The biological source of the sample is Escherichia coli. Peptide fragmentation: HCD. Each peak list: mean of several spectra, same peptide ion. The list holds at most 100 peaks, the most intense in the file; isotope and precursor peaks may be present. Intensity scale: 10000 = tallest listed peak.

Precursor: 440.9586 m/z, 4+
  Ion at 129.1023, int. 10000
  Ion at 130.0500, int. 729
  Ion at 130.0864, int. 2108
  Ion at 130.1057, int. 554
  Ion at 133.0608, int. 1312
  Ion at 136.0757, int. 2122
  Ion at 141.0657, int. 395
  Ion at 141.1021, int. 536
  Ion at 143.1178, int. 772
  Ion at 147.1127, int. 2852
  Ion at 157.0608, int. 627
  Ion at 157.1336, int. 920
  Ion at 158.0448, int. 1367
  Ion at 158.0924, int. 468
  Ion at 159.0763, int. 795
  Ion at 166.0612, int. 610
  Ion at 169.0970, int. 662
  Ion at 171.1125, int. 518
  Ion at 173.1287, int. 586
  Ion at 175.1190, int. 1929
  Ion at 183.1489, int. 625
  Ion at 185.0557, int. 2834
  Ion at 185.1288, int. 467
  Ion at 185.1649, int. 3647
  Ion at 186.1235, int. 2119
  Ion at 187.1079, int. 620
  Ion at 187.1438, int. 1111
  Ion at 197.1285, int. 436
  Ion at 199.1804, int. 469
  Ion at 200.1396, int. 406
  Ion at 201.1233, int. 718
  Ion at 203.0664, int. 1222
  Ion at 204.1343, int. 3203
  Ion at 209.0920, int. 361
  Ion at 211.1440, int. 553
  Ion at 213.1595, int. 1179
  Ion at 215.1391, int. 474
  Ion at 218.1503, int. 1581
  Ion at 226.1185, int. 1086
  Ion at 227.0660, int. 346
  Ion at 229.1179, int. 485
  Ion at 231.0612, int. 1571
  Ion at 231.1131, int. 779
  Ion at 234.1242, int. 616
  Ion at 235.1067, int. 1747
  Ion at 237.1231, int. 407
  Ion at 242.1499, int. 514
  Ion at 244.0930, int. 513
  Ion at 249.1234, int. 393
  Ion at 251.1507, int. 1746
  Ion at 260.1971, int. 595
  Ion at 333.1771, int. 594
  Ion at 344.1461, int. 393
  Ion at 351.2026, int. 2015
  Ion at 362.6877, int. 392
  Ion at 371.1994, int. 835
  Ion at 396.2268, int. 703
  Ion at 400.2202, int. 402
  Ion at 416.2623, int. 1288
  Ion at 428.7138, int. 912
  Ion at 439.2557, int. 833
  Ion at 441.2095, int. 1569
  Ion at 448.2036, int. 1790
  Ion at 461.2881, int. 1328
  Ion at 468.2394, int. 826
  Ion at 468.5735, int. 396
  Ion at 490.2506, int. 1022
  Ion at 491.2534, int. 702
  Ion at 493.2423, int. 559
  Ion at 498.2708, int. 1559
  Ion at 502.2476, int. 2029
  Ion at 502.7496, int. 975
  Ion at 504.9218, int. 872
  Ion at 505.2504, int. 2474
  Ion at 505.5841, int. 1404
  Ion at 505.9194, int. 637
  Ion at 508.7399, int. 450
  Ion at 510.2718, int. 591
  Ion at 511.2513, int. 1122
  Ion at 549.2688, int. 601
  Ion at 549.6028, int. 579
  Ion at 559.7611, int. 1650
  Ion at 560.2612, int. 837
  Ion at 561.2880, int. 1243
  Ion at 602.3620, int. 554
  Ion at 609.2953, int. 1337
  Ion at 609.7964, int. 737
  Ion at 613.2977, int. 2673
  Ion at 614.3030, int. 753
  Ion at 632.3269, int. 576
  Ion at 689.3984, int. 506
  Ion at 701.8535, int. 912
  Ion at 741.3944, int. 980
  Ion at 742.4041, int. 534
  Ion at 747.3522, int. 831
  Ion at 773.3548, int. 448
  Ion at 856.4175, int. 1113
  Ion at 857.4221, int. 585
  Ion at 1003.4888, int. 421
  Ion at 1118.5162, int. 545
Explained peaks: 147.1127: y1; 204.1343: y2; 351.2026: y3; 498.2708: y4; 613.2977: y5; 741.3944: y6; 371.1994: y6 2+; 856.4175: y7; 428.7138: y7 2+; 1003.4888: y8; 502.2476: y8 2+; 1118.5162: y9; 559.7611: y9 2+; 609.2953: y10 2+; 701.8535: y12 2+; 468.2394: y12 3+; 549.2688: y14 3+; 231.0612: b2; 129.1023: y1-H2O; 130.0864: y1-NH3; 186.1235: y2-H2O; 187.1079: y2-NH3; 362.6877: y6-NH3 2+; 493.2423: y8-H2O 2+; 203.0664: a2; 400.2202: int(GKVD); 130.1057: y1-H2O 13C; 468.5735: y12 3+ 13C; 502.7496: y8 2+ 13C; 549.6028: y14 3+ 13C; 560.2612: y9 2+ 13C; 609.7964: y10 2+ 13C; 614.3030: y5 13C; 742.4041: y6 13C; 857.4221: y7 13C
Suggested sequence: N(deam)DQGKVDFDKDFFGK, very high, 99%
Calculated mass: 1759.8053 Da | Share of listed intensity explained: 45% | From protein: Asparagine--tRNA ligase (asnS, P0A8M0) | Location: 190-204 | Protein's organism: Escherichia coli